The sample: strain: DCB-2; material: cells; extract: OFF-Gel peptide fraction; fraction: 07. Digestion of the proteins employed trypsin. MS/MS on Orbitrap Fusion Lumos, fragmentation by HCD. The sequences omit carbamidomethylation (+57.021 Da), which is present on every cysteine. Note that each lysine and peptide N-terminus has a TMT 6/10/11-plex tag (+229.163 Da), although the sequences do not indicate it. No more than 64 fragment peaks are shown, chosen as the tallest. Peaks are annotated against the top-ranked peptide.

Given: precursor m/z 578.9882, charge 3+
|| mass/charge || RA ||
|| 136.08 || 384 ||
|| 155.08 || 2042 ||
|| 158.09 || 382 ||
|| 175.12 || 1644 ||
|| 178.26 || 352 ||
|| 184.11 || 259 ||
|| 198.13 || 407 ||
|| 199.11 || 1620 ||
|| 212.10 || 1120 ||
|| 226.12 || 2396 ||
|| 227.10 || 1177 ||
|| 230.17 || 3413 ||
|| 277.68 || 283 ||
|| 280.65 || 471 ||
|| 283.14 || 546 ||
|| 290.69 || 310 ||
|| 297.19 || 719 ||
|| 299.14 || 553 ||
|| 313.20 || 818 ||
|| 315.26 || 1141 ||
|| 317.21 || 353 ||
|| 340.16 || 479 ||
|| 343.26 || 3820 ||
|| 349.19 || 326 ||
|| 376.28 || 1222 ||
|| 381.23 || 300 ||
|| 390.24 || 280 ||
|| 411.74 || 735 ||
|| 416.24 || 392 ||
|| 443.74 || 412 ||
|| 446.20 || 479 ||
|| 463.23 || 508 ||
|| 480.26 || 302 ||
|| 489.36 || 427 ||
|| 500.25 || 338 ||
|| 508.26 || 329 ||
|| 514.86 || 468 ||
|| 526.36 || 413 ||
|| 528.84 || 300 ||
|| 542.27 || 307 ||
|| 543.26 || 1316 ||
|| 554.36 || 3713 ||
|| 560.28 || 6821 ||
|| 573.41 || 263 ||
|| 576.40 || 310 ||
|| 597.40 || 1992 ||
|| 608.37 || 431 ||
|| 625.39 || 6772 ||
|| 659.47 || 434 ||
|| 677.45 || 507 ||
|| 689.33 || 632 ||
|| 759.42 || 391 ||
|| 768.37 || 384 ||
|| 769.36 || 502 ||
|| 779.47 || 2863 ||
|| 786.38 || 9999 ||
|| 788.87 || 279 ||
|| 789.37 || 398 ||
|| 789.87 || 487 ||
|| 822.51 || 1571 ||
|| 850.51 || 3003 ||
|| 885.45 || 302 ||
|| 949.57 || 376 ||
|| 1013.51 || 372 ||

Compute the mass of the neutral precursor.
1733.943 Da, from (m/z − 1.00728) × 3.

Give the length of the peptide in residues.
15 residues.

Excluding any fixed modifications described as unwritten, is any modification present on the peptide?
No, none.

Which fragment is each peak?
175.12 (y1 +R), 349.19 (y3 +SS), 463.23 (y4 +N), 560.28 (y5 +P), 280.65 (y5²⁺), 689.33 (y6 +E), 786.38 (y7 +P), 885.45 (y8 +V), 1013.51 (y10 +GA), 343.26 (b1 +L), 554.36 (b3 +PN), 625.39 (b4 +A), 779.47 (b6 +PG), 850.51 (b7 +A), 949.57 (b8 +V), 158.09 (y1-NH3), 446.20 (y4-NH3), 542.27 (y5-H2O), 543.26 (y5-NH3), 768.37 (y7-H2O), 769.36 (y7-NH3), 608.37 (b4-NH3), 315.26 (a1), 526.36 (a3), 597.40 (a4), 822.51 (a7), 155.08 (PG internal), 184.11 (PN-CO internal), 199.11 (PE-CO internal), 212.10 (PN internal), 226.12 (APG internal), 227.10 (PE internal), 283.14 (PNA internal), 299.14 (PNS internal), 340.16 (NAPG internal), 508.26 (PNAPGA internal), 230.17 (intact tag)

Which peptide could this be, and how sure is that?
LPNAPGAVPEPNSSR
Est. probability: 0.99
Next best: none in contention

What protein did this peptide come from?
Sigma54 specific transcriptional regulator, Fis family (Dhaf_1361, B8G299), residues 412 to 426.